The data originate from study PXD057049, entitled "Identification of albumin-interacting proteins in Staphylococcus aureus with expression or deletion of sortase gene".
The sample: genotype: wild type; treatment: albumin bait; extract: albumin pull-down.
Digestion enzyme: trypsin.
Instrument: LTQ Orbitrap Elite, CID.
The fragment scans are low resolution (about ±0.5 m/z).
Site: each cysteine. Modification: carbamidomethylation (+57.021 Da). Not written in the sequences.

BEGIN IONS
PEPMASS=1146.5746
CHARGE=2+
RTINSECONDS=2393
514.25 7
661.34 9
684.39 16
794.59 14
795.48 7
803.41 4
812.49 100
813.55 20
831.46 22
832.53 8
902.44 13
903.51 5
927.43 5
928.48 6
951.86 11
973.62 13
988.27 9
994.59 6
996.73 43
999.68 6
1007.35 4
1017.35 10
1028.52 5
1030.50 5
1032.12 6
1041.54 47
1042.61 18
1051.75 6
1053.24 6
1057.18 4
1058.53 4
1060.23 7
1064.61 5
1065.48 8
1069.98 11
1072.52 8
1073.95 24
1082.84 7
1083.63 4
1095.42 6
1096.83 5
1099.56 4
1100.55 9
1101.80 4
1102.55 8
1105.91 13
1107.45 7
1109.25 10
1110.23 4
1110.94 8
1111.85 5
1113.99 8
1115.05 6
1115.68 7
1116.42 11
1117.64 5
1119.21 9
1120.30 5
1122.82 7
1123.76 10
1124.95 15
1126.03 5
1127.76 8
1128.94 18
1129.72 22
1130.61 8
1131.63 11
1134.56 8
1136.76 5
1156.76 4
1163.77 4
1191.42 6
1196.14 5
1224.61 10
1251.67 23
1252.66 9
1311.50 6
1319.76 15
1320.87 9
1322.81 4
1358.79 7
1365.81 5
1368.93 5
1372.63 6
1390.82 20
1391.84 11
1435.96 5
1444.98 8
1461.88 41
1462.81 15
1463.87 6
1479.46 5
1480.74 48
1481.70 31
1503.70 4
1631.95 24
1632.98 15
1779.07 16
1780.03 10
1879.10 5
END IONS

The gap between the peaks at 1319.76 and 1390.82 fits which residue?
The distance between the peaks is 71.06, which fits the residue mass of alanine (A), 71.04.

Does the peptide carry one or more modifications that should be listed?
None to report.

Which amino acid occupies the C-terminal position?
The residue is lysine (K).

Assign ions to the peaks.
* 812.49 = y7
* 1041.54 = y9 +ND
* 1156.76 = y10 +D
* 1319.76 = y11 +Y
* 1390.82 = y12 +A
* 1461.88 = y13 +A
* 1631.95 = y15 +GI
* 1779.07 = y16 +F
* 996.73 = y18 2+ +NV
* 514.25 = b4
* 661.34 = b5 +F
* 831.46 = b7 +GI
* 902.44 = b8 +A
* 973.62 = b9 +A
* 1136.76 = b10 +Y
* 1251.67 = b11 +D
* 1365.81 = b12 +N
* 1480.74 = b13 +D
* 794.59 = y7-H2O
* 803.41 = a7
* 832.53 = b7 iso1
* 903.51 = b8 iso1
* 1042.61 = y9 iso1
* 1252.66 = b11 iso1
* 1320.87 = y11 iso1
* 1391.84 = y12 iso1
* 1462.81 = y13 iso1
* 1481.70 = b13 iso1
* 1632.98 = y15 iso1
* 1780.03 = y16 iso1

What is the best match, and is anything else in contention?
YHNVFGIAAYDNDPLREGIK
Estimated confidence: 0.99

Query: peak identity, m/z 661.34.
For m/z 661.34, the assignment is b5: the first 5 residues (YHNVF), charge 1+.